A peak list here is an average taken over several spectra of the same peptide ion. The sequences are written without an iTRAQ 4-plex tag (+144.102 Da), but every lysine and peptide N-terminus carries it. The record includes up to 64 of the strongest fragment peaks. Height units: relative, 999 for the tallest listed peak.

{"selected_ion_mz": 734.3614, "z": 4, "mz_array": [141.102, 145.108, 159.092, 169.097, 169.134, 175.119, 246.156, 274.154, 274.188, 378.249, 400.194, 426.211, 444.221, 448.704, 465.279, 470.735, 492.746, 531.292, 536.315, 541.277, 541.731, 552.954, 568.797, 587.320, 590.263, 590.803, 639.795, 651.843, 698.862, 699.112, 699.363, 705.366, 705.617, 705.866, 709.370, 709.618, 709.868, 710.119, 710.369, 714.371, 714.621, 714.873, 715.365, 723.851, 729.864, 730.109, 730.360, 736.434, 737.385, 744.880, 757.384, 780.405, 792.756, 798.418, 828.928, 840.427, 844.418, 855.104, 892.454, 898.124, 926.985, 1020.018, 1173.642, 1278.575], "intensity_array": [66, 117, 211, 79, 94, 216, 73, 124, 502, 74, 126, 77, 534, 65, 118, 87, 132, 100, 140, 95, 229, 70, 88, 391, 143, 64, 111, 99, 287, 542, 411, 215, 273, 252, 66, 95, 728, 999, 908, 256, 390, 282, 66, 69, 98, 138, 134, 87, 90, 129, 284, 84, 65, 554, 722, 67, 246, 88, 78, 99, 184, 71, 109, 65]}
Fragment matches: 175.119 y1+ +R | 274.188 y2+ +V | 531.292 y4+ +QE | 757.384 y6+ +PE | 844.418 y7+ +S | 1173.642 y9+ +GK | 587.320 y9++ | 651.843 y10++ +E | 744.880 y11++ +W | 780.405 y12++ +A | 828.928 y13++ +P | 552.954 y13+++ | 926.985 y15++ +PV | 1020.018 y17++ +GE | 798.418 y20+++ +PTR | 274.154 b1+ +E | 448.704 b6++ | 541.731 b8++ +GE | 590.263 b9++ +P | 1278.575 b10+ +V | 639.795 b10++ | 723.851 b12++ +PA | 444.221 b3-H3PO4+ | 541.277 b4-H3PO4+ | 492.746 b8-H3PO4++ | 590.803 b10-H3PO4++ | 246.156 a1+ | 709.868 precursor-H3PO4++++ | 729.864 precursor-H2O++++ | 730.109 precursor-NH3++++ | 141.102 internal PA-CO | 169.097 internal PA | 159.092 immonium W | 145.108 whole tag | 710.119 precursor-H3PO4++++ isotope | 710.369 precursor-H3PO4++++ 2nd isotope | 730.360 precursor-NH3++++ isotope
Assignment: ETS[+79.9663]PTRGEPVPAWEGKSPEQEVR
Confidence: more likely than not
Could also be: ET[+79.9663]SPTRGEPVPAWEGKSPEQEVR - less likely
Species: Mus musculus

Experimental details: organism=Mus musculus. Fragmentation mode: HCD.